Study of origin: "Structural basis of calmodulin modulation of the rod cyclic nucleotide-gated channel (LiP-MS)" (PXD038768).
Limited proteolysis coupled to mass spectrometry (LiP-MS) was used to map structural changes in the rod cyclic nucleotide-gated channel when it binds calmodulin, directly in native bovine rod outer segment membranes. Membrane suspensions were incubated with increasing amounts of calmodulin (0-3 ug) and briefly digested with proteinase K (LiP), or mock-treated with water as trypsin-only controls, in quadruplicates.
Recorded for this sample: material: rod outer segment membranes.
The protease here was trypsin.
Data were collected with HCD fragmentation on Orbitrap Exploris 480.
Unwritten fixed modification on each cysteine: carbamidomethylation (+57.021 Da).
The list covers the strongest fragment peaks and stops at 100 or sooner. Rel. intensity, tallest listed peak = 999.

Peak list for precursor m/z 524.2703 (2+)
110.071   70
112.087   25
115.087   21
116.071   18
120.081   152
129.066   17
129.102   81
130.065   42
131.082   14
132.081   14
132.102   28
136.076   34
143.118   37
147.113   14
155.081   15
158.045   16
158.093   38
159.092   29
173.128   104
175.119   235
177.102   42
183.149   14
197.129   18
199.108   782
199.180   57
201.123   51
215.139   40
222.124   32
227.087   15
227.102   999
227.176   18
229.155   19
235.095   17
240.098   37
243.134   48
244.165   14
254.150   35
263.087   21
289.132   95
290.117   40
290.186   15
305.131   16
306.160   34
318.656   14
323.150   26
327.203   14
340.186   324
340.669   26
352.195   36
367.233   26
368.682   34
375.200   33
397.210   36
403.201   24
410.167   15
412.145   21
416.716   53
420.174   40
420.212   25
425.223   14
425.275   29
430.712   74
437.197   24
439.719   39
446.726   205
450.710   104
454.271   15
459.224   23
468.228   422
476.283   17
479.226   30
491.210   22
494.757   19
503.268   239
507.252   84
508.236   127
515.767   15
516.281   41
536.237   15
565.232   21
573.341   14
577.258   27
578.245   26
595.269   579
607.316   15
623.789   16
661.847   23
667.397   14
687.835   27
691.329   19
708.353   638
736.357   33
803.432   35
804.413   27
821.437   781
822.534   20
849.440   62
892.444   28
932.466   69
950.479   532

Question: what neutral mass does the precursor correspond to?
Neutral mass = 2 × (m/z − 1.00728) = 1046.526 Da.

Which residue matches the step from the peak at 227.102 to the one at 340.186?
The step is 113.084; leucine or isoleucine (L/I) has residue mass 113.084 and matches it.

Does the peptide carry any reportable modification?
No modifications to list.

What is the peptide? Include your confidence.
PELLSAMMR
Estimated confidence: very strong, 99%

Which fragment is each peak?
ion	m/z
immonium R-NH3	112.087
y1-NH3	158.093
LS-CO internal	173.128
y1	175.119
a2	199.108
LL-CO internal	199.180
LS internal	201.123
EL-CO internal	215.139
b2	227.102
LL internal	227.176
MM-CO internal	235.095
EL internal	243.134
MM internal	263.087
y2-NH3	289.132
SAM internal	290.117
y2	306.160
b3	340.186
LSAM internal	403.201
y3-NH3	420.174
y3	437.197
y4-NH3	491.210
y4	508.236
y5-H2O	577.258
y5-NH3	578.245
y5	595.269
y6-NH3	691.329
y6	708.353
y7-H2O	803.432
y7-NH3	804.413
y7	821.437
y8-H2O	932.466
y8	950.479

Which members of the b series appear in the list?
b2 and b3.

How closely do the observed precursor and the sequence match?
Theoretical m/z 524.2699; mass error +0.7 ppm.

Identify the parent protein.
Guanine nucleotide-binding protein G(o) subunit alpha (GNAO1, P08239), residues 122 to 130.

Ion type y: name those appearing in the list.
y1, y2, y3, y4, y5, y6, y7 and y8.